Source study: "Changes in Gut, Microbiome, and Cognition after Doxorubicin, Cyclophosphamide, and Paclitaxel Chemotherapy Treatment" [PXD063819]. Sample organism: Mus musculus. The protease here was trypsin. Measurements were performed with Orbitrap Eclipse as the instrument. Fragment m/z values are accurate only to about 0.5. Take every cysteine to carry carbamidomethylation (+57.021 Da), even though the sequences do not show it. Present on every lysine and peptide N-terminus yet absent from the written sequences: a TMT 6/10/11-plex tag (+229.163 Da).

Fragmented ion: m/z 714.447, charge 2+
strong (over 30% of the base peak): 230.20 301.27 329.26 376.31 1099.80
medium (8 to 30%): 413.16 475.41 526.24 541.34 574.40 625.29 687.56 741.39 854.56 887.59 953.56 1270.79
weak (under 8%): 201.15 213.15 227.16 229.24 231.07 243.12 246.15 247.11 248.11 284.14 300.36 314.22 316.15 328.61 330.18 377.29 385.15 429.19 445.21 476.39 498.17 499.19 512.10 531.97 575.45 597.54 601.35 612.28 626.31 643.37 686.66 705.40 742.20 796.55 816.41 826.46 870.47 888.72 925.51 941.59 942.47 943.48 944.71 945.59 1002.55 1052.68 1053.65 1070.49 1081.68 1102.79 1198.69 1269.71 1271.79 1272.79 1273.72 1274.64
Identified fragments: a1 (301.27) | b1 (329.26) | y1 (376.31) | y1 13C (377.29) | y2 (475.41) | y2 13C (476.39) | b3 (541.34) | y3 (574.40) | y3 13C (575.45) | b4 (612.28) | y4 (687.56) | precursor-H2O++ (705.40) | b5 (741.39) | b5 13C (742.20) | y5 (816.41) | a6 (826.46) | b6 (854.56) | y6 (887.59) | y6 13C (888.72) | b7 (953.56) | y7 (1002.55) | b8 (1052.68) | b8 13C (1053.65) | y8 (1099.80)
Sequences that fit: {"VPDAEIVVK": "99%"}
Mods: only the fixed ones
Chemical formula: C60[13C]8H116N12[15N]2O18
Calculated mass: 1426.8801 Da
Share of listed intensity explained: 59%
Backbone bonds with an ion: 8 of 8
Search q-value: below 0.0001
From protein: Receptor tyrosine-protein kinase erbB-3 (Erbb3, Q61526)
Organism: Mus musculus